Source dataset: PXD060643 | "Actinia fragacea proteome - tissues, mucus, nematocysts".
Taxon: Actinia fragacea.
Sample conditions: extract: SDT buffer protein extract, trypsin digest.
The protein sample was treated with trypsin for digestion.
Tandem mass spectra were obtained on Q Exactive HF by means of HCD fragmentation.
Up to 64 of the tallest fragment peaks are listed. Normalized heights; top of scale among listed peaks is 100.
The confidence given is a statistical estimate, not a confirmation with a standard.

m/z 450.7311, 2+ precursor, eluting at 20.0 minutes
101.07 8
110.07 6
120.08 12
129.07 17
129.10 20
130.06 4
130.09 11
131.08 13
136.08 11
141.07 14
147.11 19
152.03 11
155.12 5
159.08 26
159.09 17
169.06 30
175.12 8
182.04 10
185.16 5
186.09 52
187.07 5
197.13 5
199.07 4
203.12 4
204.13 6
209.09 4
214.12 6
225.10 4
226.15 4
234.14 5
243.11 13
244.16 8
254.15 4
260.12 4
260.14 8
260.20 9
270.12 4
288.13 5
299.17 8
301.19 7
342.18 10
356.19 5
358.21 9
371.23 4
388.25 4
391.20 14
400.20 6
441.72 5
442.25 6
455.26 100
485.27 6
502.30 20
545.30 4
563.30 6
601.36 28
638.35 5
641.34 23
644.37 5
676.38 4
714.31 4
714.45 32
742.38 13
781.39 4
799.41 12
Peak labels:
y1 147.11
y2 244.16
y3 301.19
y4 358.21
y5 455.26
y6 641.34
y7 742.38
y8 799.41
b2 159.08
b3 260.12
y1-H2O 129.10
y1-NH3 130.09
y2-H2O 226.15
y8-H2O 781.39
y8-H2O(2+) 391.20
b2-H2O 141.07
a2 131.08
prec-H2O(2+) 441.72
internal-TW-CO 260.14
internal-TW-H2O 270.12
internal-TW 288.13
immonium W 159.09
Peptide call: TGTWPGGPK
ID confidence: confident
Close rivals: none
Chemical formula: C41H61N11O12
Error: -2.7 ppm
Matched intensity: 46%
Bonds covered: 8 of 8
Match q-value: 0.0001
Observed mass: 899.448 Da
Peptide ends: one end was not made by the enzyme